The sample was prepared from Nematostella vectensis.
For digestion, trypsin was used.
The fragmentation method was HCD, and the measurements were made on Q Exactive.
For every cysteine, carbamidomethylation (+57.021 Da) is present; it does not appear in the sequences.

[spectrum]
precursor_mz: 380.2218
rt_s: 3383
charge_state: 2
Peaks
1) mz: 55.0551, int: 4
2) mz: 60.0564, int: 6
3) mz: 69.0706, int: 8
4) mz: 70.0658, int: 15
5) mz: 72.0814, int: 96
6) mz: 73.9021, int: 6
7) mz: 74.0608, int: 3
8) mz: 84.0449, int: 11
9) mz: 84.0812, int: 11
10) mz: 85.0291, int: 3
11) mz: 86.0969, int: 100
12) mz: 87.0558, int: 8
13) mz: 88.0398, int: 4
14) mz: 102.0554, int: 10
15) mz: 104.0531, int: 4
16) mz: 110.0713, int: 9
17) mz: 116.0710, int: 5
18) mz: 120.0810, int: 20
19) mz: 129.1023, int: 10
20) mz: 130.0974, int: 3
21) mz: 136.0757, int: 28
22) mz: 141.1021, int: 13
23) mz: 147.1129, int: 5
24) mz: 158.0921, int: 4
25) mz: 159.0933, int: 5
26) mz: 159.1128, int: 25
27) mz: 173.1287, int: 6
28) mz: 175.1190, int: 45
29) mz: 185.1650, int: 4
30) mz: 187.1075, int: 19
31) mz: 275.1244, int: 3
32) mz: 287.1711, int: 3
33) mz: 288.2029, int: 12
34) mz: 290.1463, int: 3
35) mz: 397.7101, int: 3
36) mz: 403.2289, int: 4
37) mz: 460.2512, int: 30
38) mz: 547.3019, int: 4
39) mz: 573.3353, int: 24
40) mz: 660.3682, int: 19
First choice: VSLGLDR
Estimated confidence: high
Lower-ranked matches: -
Modified residues: none
Elemental formula: C32H58N10O11
Protein match: long-chain-fatty-acid--CoA ligase (NEMVEDRAFT_v1g231022, A7SW65)
Observed mass: 758.429 Da
Stretches of unproven order: none
Labelled peaks: {"imm L/I": 86.0969, "imm V": 72.0814, "y1": 175.1190, "y4": 460.2512, "a2": 159.1128, "y5": 573.3353, "y6": 660.3682, "b2": 187.1075, "y3": 403.2289, "imm D": 88.0398, "y1-NH3": 158.0921, "y2": 290.1463, "y5++": 287.1711}